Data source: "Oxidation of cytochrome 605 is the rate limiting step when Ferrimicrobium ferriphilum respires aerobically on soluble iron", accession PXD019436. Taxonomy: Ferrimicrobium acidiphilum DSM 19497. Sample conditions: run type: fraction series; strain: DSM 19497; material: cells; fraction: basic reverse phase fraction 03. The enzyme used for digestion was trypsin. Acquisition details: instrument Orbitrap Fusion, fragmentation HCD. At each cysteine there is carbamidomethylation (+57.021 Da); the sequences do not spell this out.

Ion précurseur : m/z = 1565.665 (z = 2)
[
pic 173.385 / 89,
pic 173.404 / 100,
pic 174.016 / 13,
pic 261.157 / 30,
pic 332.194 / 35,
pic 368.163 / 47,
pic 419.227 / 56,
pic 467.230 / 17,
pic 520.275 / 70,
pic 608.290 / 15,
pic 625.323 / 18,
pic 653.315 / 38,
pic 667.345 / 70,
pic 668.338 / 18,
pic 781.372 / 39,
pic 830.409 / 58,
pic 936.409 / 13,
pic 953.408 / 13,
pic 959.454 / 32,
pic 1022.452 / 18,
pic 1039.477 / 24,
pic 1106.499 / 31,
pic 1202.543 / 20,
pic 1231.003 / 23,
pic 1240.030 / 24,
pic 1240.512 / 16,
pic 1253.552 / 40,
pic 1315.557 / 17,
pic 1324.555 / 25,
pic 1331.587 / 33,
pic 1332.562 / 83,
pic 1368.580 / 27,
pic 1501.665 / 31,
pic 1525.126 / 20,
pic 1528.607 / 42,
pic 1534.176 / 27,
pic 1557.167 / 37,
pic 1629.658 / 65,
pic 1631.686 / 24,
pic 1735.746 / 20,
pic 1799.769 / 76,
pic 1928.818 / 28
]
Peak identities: 261.157 y3 +GGK | 332.194 y4 +A | 419.227 y5 +S | 520.275 y6 +T | 667.345 y7 +F | 830.409 y8 +Y | 959.454 y9 +E | 1106.499 y10 +M(+15.99) | 1253.552 y11 +F | 1368.580 y12 +D | 1528.607 y13 +C | 1629.658 y14 +T | 1799.769 y16 +GL | 1928.818 y17 +E | 1332.562 y23^2 | 368.163 b3 +YGF | 467.230 b4 +V | 653.315 b5 +W | 781.372 b6 +Q | 1039.477 b9 +GNS | 1202.543 b10 +Y | 1331.587 b11 +E | 1501.665 b13 +GL | 1231.003 y22-17^2 | 1022.452 b9-17 | 1557.167 parent-17^2
Leading candidate: YGFVWQGNSYEGLTCDFM(+15.99)EYFTSAGGK, confident, 99%
Theoretical neutral mass: 3129.3161 Da
Taxon: Ferrimicrobium acidiphilum
Neutral mass: 3129.315 Da
Order not shown by the fragments: Y1-F3, G7-S9, G12-L13, G25-K27